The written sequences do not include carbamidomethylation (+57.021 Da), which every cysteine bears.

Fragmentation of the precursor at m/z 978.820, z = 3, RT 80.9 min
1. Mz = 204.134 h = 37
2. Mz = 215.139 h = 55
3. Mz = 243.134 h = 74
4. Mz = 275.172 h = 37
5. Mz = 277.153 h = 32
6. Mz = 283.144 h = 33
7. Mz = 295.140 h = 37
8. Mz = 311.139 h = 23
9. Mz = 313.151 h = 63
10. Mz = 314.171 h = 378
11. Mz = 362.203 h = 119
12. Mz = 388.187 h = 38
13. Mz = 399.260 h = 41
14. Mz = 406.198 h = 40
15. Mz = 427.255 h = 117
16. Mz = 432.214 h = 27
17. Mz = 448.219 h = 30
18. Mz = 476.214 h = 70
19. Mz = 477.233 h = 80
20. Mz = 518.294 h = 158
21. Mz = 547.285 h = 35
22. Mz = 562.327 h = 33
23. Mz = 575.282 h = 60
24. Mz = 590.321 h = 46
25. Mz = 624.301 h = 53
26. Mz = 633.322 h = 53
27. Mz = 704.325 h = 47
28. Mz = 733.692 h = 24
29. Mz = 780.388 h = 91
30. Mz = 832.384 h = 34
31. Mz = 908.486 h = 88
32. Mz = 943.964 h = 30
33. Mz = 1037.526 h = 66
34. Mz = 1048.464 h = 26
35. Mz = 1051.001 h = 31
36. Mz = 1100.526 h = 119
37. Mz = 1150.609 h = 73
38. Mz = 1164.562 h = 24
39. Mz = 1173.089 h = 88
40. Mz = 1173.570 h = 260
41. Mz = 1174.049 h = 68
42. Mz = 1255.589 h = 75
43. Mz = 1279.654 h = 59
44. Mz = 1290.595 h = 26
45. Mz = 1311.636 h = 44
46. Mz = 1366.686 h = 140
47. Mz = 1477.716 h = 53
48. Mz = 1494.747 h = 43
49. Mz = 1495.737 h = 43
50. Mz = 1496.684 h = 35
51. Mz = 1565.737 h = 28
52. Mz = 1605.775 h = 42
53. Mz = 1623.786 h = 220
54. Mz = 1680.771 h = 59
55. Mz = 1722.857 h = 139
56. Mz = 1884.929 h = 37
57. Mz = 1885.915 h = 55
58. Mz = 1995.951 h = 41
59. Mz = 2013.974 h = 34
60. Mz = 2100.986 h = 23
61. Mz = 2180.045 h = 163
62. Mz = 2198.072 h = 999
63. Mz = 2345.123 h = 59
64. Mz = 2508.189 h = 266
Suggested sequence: AIEIYFPSQYVEQSELEKFDGVSAGK 99%
Modified residues: none; Formula: C134H200N30O44; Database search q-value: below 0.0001; Source protein: Hydroxymethylglutaryl-CoA synthase (SMACR_06340, A0A8S8ZYV6); Location: 12-37; Species: Sordaria macrospora
Matched peaks: 204.134 -> y2, 275.172 -> y3, 362.203 -> y4, 518.294 -> y6, 633.322 -> y7, 780.388 -> y8, 908.486 -> y9, 1037.526 -> y10, 1150.609 -> y11, 1279.654 -> y12, 1366.686 -> y13, 1494.747 -> y14, 1623.786 -> y15, 1722.857 -> y16, 1885.915 -> y17, 2013.974 -> y18, 1051.001 -> y19^2, 2198.072 -> y20, 2345.123 -> y21, 2508.189 -> y22, 314.171 -> b3, 427.255 -> b4, 590.321 -> b5, 1477.716 -> y14-NH3, 1605.775 -> y15-H2O, 1995.951 -> y18-H2O, 2180.045 -> y20-H2O, 1164.562 -> y21-NH3^2, 399.260 -> a4, 562.327 -> a5, 215.139 -> int. IE-CO, 243.134 -> int. IE, 277.153 -> int. IY, 283.144 -> int. YF-CO, 295.140 -> int. PSQ-H2O, 311.139 -> int. YF, 313.151 -> int. PSQ, 388.187 -> int. EIY-H2O, 406.198 -> int. EIY, 448.219 -> int. KFDG, 476.214 -> int. PSQY, 575.282 -> int. PSQYV, 704.325 -> int. PSQYVE, 1495.737 -> y14 M+1

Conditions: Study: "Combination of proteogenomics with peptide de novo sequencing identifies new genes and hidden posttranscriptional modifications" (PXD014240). The sample was taken from Sordaria macrospora. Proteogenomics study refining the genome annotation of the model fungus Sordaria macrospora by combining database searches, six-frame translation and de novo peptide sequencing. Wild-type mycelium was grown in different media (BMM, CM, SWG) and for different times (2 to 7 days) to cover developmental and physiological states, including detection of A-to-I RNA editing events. Conditions of this sample: strain: R19027 (wild type); genotype: wild type; genome: PRJNA391581; material: mycelium; time: 7 days; medium: BMM liquid medium; method: trypsin digestion, pH 8. The proteins were cleaved with trypsin.